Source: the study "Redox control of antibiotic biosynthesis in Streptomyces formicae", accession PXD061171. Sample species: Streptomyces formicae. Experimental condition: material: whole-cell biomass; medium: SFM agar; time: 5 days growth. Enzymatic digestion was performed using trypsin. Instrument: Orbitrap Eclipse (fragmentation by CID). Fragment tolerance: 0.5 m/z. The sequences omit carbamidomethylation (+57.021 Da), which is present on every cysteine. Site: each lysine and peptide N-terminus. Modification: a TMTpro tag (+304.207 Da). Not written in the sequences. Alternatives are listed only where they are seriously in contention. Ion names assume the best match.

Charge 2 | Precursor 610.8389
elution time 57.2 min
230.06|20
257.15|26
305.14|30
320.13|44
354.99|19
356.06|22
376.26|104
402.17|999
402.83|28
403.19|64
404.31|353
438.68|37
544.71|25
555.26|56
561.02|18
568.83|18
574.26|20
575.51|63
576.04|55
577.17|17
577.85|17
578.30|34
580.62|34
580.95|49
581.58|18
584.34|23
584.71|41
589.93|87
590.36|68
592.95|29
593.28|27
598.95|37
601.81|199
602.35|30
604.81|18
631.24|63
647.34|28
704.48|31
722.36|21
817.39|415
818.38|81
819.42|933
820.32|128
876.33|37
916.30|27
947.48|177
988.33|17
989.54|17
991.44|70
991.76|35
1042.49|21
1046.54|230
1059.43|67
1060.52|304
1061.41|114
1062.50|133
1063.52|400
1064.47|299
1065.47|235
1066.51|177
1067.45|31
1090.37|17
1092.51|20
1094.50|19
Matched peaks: 402.17 -> y4+, 574.26 -> y6+ +GD, 631.24 -> y7+ +G, 817.39 -> y8+ +W, 404.31 -> b1+ +V, 590.36 -> b2+ +W, 647.34 -> b3+ +G, 704.48 -> b4+ +G, 819.42 -> b5+ +D, 876.33 -> b6+ +G, 947.48 -> b7+ +A, 1046.54 -> b8+ +V, 257.15 -> y2-NH3+, 376.26 -> a1+, 601.81 -> precursor-H2O++, 818.38 -> y8+ isotope, 820.32 -> b5+ isotope
Matches: {"VWGGDGAVR": "99%"}
PTMs: only the fixed ones | Calculated monoisotopic mass: 1219.6634 Da | Precursor mass error: -0.1 ppm | Matched intensity: 57% | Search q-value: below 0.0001 | Taxon: Streptomyces formicae | Precursor neutral mass: 1219.663 Da | Order not shown by the fragments: none